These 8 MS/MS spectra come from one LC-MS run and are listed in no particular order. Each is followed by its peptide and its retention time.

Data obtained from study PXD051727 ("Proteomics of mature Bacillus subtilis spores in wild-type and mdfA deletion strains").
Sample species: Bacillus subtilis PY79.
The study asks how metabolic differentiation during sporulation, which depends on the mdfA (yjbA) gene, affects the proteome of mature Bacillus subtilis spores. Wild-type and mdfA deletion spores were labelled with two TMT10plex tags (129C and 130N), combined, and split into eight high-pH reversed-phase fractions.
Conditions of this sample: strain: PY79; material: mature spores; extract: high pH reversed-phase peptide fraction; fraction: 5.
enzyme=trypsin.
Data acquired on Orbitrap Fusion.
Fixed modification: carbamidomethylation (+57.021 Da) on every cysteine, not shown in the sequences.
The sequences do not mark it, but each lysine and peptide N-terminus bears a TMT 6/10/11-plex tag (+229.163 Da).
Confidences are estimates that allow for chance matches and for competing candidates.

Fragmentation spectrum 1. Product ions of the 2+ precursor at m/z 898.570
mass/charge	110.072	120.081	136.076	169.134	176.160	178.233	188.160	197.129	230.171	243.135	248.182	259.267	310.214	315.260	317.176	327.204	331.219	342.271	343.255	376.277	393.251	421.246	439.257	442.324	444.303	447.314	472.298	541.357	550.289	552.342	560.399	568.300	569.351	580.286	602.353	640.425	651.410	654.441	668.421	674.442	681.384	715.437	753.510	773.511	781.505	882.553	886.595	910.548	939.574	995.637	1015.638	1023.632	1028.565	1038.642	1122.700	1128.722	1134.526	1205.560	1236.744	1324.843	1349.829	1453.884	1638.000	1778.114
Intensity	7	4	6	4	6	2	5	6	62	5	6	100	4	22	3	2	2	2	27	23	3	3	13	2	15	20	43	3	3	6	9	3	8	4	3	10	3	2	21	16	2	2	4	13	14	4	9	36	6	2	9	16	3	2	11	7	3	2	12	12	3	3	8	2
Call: IEPVIEIVNIAK, almost certain, 99%
Peak labels:
mz,ion
230.171,tag ion
472.298,b(2)
910.548,b(6)
343.255,b(1)
376.277,y(1)
315.260,a(1)
668.421,b(4)
447.314,y(2)
1023.632,b(7)
674.442,y(4)
444.303,a(2)
781.505,b(5)
439.257,internal EPVI
773.511,y(5)
1324.843,y(10)
1236.744,b(9)
1122.700,b(8)
640.425,a(4)
560.399,y(3)
1015.638,y(7)
886.595,y(6)
569.351,b(3)
1128.722,y(8)
552.342,internal PVIEI
197.129,internal PV
243.135,internal IE
882.553,a(6)
753.510,a(5)
169.134,internal PV-CO
310.214,internal PVI
1349.829,b(10)
541.357,a(3)
651.410,internal PVIEIV
1453.884,y(11)
995.637,a(7)
327.204,internal IVN
RT (min): 97.3

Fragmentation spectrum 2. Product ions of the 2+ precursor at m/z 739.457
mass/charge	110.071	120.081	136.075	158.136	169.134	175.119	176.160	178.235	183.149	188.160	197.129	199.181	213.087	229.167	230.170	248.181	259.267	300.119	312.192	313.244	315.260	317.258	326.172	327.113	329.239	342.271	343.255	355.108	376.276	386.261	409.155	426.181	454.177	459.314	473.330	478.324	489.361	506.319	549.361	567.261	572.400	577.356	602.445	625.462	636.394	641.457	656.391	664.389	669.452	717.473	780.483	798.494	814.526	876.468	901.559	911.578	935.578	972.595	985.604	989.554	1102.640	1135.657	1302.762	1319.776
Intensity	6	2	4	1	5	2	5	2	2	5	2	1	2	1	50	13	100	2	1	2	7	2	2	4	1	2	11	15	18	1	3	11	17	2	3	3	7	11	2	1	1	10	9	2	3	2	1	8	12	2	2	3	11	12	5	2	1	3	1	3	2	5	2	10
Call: LYASPDILK, almost certain, 99%
Peak labels:
mz,ion
230.170,tag ion
376.276,y(1)
876.468,b(6)
343.255,b(1)
506.319,b(2)
814.526,y(5)
577.356,b(3)
602.445,y(3)
664.389,b(4)
315.260,a(1)
489.361,y(2)
901.559,y(6)
1135.657,y(8)
136.075,immonium Y
972.595,y(7)
989.554,b(7)
478.324,a(2)
636.394,a(4)
717.473,y(4)
1102.640,b(8)
326.172,internal PDI
549.361,a(3)
300.119,internal SPD
RT (min): 69.2

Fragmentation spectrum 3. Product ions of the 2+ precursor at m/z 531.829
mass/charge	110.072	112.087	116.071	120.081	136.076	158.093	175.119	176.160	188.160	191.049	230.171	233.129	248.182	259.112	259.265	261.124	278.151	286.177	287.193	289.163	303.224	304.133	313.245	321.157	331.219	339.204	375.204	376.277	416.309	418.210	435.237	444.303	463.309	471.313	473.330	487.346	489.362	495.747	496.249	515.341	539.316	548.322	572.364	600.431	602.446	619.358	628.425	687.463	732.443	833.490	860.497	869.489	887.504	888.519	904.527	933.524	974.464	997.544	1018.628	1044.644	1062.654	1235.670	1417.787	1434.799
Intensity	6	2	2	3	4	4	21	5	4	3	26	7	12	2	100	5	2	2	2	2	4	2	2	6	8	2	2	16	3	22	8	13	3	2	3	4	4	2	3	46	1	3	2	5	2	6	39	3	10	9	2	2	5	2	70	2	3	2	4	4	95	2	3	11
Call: TLALPYR, almost certain, 99%
Peak labels:
mz,ion
1062.654,precursor
515.341,b(3)
628.425,b(4)
230.171,tag ion
418.210,y(3)-NH3
175.119,y(1)
444.303,b(2)
732.443,y(6)
435.237,y(3)
331.219,b(1)
619.358,y(5)
321.157,y(2)-NH3
600.431,a(4)
487.346,a(3)
158.093,y(1)-NH3
136.076,immonium Y
303.224,a(1)
416.309,a(2)
548.322,y(4)
112.087,immonium R-NH3
RT (min): 51.6

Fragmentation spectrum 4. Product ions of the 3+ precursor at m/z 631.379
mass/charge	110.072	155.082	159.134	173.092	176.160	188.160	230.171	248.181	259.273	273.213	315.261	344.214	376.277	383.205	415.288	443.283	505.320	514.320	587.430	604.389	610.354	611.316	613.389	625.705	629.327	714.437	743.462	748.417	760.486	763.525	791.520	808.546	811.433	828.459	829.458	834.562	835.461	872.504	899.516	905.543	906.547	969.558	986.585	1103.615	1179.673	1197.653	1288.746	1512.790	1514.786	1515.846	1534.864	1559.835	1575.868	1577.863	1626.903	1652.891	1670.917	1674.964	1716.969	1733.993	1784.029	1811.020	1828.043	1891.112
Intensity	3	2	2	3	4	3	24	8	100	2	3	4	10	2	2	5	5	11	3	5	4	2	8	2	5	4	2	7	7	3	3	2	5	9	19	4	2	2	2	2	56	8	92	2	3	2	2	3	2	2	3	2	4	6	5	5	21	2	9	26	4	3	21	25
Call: KGFDPERVEK, almost certain, 99%
Peak labels:
mz,ion
986.585,y(6)
906.547,b(4)
230.171,tag ion
376.277,y(1)
969.558,y(6)-NH3
760.486,y(4)
505.320,y(2)
604.389,y(3)
587.430,b(1)
763.525,a(3)
791.520,b(3)
625.705,precursor-NH3+++
611.316,internal PERVE
743.462,y(4)-NH3
383.205,internal PER
872.504,y(5)-NH3
1288.746,b(7)
RT (min): 39.9

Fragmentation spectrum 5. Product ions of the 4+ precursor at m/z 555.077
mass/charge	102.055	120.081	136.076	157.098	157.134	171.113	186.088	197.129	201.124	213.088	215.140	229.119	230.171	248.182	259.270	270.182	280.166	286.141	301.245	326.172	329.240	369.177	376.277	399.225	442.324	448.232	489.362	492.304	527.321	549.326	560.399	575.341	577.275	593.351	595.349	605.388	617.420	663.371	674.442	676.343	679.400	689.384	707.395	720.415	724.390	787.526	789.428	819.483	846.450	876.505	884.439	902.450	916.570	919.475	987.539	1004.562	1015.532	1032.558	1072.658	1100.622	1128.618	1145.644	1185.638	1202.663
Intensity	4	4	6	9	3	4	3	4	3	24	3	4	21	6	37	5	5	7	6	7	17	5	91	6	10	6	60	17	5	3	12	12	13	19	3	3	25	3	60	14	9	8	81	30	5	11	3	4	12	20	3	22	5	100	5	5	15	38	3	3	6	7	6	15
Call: VYTNPDIIGVEIGGALK, almost certain, 99%
Peak labels:
mz,ion
919.475,b(6)
376.277,y(1)
707.395,b(4)
674.442,y(5)
489.362,y(2)
1032.558,b(7)
617.420,y(4)
213.088,internal PD
902.450,b(6)-NH3
230.171,tag ion
593.351,b(3)
492.304,b(2)
329.240,b(1)
1015.532,b(7)-NH3
1202.663,b(9)
575.341,b(3)-H2O
560.399,y(3)
787.526,y(6)
157.098,internal GV
679.400,a(4)
689.384,b(4)-H2O
1145.644,b(8)
286.141,internal GVE
326.172,internal PDI
136.076,immonium Y
399.225,internal DIIG
301.245,a(1)
1185.638,b(9)-NH3
1128.618,b(8)-NH3
270.182,internal IGV
916.570,y(7)
1004.562,a(7)
171.113,internal IG
229.119,internal DI
102.055,immonium E
595.349,internal PDIIGV
201.124,internal DI-CO
1072.658,y(9)
186.088,internal GGA
Probably mixed in: VLYDVGLVESWR, 3+, precursor 555.65. Ions: b(2) 442.324, y(3) 448.232, y(4) 577.275, b(3) 605.388, y(5) 676.343, b(4) 720.415, y(6) 789.428, b(5) 819.483, y(7) 846.450, b(6) 876.505
RT (min): 91.7

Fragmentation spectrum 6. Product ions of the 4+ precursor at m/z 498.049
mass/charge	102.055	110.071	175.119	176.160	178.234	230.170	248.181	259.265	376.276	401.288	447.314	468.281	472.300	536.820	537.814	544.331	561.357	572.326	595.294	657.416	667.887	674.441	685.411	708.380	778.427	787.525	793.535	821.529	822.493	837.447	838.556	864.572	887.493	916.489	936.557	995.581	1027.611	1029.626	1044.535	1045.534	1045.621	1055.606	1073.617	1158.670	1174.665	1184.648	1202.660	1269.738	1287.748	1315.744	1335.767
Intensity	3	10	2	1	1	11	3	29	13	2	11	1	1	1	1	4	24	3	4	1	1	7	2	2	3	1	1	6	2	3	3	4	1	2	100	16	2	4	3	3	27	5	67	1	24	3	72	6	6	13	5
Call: SFKDHELINAK, almost certain, 99%
Peak labels:
mz,ion
936.557,b(4)
1202.660,b(6)
1073.617,b(5)
1045.621,a(5)
1174.665,a(6)
561.357,y(3)
376.276,y(1)
1315.744,b(7)
230.170,tag ion
447.314,y(2)
110.071,immonium H
674.441,y(4)
1287.748,a(7)
821.529,b(3)
1055.606,b(5)-H2O
544.331,y(3)-NH3
102.055,immonium E
1184.648,b(6)-H2O
787.525,y(5)
793.535,a(3)
657.416,y(4)-NH3
RT (min): 44.3

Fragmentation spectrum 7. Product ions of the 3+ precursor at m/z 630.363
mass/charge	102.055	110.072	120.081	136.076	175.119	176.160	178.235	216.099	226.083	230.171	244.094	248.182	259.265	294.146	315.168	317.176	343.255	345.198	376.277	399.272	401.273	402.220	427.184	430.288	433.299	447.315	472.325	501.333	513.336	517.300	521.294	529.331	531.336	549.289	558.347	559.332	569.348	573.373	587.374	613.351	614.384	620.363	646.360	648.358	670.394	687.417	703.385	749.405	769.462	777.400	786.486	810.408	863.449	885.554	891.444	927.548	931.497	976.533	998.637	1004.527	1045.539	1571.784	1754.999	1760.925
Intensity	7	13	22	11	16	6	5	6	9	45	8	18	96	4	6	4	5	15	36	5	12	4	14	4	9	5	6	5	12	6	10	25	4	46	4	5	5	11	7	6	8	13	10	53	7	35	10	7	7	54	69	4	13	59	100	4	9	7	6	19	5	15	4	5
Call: DGFVENIVVNTALLR, almost certain, 99%
Peak labels:
mz,ion
891.444,b(6)
786.486,y(7)
885.554,y(8)
777.400,b(5)
648.358,b(4)
549.289,b(3)
230.171,tag ion
687.417,y(6)
120.081,immonium F
1004.527,b(7)
175.119,y(1)
345.198,b(1)
620.363,a(4)
863.449,a(6)
573.373,y(5)
521.294,a(3)
226.083,internal EN-H2O
244.094,internal EN
769.462,y(7)-NH3
670.394,y(6)-NH3
102.055,immonium E
749.405,a(5)
976.533,a(7)
216.099,internal NT
472.325,y(4)
315.168,internal VNT
998.637,y(9)
402.220,b(2)
RT (min): 96.0

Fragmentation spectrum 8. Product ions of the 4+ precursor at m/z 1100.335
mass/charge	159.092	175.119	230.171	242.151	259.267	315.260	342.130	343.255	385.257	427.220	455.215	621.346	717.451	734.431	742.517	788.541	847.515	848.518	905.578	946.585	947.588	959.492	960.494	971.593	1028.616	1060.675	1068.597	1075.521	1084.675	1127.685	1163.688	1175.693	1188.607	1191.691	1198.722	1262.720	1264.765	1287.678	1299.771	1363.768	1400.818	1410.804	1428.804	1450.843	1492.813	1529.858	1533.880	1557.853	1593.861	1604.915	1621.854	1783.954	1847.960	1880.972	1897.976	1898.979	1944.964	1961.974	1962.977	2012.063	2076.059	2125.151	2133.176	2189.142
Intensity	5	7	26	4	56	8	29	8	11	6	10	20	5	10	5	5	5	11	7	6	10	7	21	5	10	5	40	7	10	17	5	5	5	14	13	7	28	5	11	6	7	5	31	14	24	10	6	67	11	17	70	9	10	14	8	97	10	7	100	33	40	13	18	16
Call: TAM[Oxidation]KEGVATEEPEDIIQAVQDAM[Oxidation]WYPVYKPIR, almost certain, 99%
Peak labels:
mz,ion
1962.977,b(14)
1898.979,b(14)-CH4SO
1621.854,b(11)
1557.853,b(11)-CH4SO
2076.059,b(15)
2012.063,b(15)-CH4SO
1428.804,b(10)-CH4SO
342.130,internal PED
1264.765,y(8)
230.171,tag ion
1492.813,b(10)
1604.915,y(11)-CH4SO
1127.685,b(7)-CH4SO
2189.142,b(16)
1450.843,y(9)
1191.691,b(7)
1198.722,b(8)-CH4SO
2125.151,b(16)-CH4SO
385.257,y(3)
1593.861,a(11)
1299.771,b(9)-CH4SO
1028.616,b(6)-CH4SO
1944.964,b(14)-H2O
1847.960,b(13)
1084.675,y(7)-NH3
455.215,internal PEDI
1783.954,y(12)
905.578,y(5)
175.119,y(1)
1262.720,b(8)
1533.880,y(10)-CH4SO
1363.768,b(9)
1163.688,a(7)
717.451,internal PVYK
159.092,immonium W
742.517,y(4)
971.593,b(5)-CH4SO
RT (min): 98.0